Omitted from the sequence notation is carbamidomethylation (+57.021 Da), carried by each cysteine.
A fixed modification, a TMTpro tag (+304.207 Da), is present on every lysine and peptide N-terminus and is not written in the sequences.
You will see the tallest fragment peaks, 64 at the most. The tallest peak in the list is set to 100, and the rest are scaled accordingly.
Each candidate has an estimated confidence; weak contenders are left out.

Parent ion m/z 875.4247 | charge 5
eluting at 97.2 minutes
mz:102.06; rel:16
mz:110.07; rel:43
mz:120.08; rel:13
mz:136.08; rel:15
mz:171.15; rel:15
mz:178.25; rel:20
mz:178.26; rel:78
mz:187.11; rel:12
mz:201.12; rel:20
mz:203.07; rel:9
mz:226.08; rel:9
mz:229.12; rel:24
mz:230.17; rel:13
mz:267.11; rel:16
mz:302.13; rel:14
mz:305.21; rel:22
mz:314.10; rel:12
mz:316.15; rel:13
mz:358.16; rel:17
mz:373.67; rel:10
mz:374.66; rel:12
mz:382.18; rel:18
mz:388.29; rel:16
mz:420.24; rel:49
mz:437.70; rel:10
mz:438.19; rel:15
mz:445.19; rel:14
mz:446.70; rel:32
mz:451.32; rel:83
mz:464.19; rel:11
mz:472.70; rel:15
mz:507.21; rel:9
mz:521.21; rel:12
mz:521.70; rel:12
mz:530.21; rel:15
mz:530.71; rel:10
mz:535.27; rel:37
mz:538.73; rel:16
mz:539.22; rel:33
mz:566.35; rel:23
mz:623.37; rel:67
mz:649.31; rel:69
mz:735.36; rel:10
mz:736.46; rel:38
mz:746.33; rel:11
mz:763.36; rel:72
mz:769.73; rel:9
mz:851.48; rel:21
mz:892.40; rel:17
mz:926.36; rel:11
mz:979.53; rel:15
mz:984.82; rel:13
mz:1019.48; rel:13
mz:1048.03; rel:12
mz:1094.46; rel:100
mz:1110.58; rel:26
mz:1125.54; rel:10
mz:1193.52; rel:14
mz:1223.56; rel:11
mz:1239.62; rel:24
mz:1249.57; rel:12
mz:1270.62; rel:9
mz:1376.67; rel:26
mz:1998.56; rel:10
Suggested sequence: DDNNESDVVESLDEIYHTGTFAQIHEMQDLGDK, 99%
Calculated mass: 4372.0574 Da
Explained intensity: 66%
Cleavages seen: 18 of 32
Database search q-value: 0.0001
Organism: Mus musculus
Residues the ladder does not order: S6-D7, V9-E10, S11-H17, T18-I24
Annotation:
  451.32 y1
  566.35 y2
  623.37 y3
  736.46 y4
  851.48 y5
  979.53 y6
  1110.58 y7
  1239.62 y8
  1376.67 y9
  1048.03 y16^2
  984.82 y23^3
  420.24 b1
  535.27 b2
  649.31 b3
  763.36 b4
  892.40 b5
  1094.46 b7
  1193.52 b8
  746.33 b4-NH3
  735.36 a4
  201.12 internal-SL
  203.07 internal-SD
  229.12 internal-VE
  267.11 internal-HE
  302.13 internal-SDV
  316.15 internal-VES
  358.16 internal-LDE
  445.19 internal-ESLD
  102.06 imm E
  110.07 imm H
  120.08 imm F
  136.08 imm Y
  305.21 tag ion

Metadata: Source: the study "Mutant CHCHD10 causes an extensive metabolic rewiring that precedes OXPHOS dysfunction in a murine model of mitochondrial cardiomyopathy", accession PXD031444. The sample under study is from Mus musculus. The sample: material: heart. Proteolysis was carried out with trypsin. The spectra come from Orbitrap Fusion Lumos, and fragmentation was by HCD.